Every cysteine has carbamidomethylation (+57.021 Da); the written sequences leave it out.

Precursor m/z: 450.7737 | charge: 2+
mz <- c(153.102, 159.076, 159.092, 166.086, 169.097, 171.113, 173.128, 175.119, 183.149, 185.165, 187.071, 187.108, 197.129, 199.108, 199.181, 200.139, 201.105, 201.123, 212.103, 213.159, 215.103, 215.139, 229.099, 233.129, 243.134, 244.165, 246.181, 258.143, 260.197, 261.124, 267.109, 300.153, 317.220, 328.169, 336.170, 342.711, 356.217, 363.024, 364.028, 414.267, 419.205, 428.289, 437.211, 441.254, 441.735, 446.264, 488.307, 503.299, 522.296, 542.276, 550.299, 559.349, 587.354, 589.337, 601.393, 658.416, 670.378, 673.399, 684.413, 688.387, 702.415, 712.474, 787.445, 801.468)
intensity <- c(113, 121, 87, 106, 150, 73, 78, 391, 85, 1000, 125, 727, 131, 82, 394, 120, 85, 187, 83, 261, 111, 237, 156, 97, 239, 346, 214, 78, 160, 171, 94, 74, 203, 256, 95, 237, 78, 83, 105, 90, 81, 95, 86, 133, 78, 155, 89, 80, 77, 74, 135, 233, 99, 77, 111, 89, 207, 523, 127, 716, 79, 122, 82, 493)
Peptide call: VLELEGLK
Est. probability: 99%
Backbone bonds with an ion: 6 of 7
Protein match: Transcription termination/antitermination protein NusG (nusG, O67757)
Protein positions: 33-40
Observed mass: 899.533 Da
Order not shown by the fragments: L7-K8
Fragment matches:
a2: 185.165
y6: 688.387
y7: 801.468
b2: 213.159
y5: 559.349
y6-H2O: 670.378
y3: 317.220
y2: 260.197
y4: 446.264
internal LEL: 356.217
internal LEG: 300.153

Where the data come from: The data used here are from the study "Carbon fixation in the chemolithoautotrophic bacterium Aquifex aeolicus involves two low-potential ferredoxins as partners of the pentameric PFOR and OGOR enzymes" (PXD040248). The sample material stems from Aquifex aeolicus. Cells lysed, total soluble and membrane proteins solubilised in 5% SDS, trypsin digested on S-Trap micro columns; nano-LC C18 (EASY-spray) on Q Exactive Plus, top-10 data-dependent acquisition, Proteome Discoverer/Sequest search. Sample conditions: strain: VF5; material: cells; medium: SME mineral medium with thiosulfate under H2/CO2; time: late exponential phase; extract: total protein extract (5% SDS), S-Trap digestion. The protease used was trypsin. Peptides were fragmented with HCD.